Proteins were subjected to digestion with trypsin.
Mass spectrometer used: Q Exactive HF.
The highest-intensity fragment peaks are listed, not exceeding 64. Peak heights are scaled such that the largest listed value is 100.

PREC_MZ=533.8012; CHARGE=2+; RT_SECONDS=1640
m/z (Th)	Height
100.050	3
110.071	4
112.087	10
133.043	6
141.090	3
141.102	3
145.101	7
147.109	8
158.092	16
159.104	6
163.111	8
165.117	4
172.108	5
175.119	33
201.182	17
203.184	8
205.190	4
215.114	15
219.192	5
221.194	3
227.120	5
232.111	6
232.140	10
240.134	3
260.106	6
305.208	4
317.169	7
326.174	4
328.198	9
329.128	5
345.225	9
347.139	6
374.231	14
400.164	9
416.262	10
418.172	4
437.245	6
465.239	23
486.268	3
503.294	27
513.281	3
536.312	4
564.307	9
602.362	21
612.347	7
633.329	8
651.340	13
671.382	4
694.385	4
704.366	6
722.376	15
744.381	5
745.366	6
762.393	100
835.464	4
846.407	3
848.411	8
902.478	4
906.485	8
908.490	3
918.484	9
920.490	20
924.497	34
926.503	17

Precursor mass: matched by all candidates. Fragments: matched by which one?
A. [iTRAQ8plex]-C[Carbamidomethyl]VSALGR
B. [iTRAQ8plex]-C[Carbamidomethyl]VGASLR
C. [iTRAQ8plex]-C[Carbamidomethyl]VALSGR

A, sequence [iTRAQ8plex]-C[Carbamidomethyl]VSALGR. Match counts for b and y ions: 11 for A, 5 for B and 7 for C.

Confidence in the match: very strong, 99%
Annotation:
m/z 175.119: y1
m/z 232.140: y2
m/z 345.225: y3
m/z 416.262: y4
m/z 503.294: y5
m/z 602.362: y6
m/z 465.239: b1
m/z 564.307: b2
m/z 651.340: b3
m/z 722.376: b4
m/z 835.464: b5
m/z 158.092: y1-NH3
m/z 215.114: y2-NH3
m/z 328.198: y3-NH3
m/z 486.268: y5-NH3
m/z 633.329: b3-H2O
m/z 704.366: b4-H2O
m/z 437.245: a1
m/z 536.312: a2
m/z 694.385: a4
m/z 112.087: immonium R-NH3
m/z 133.043: immonium C(cam)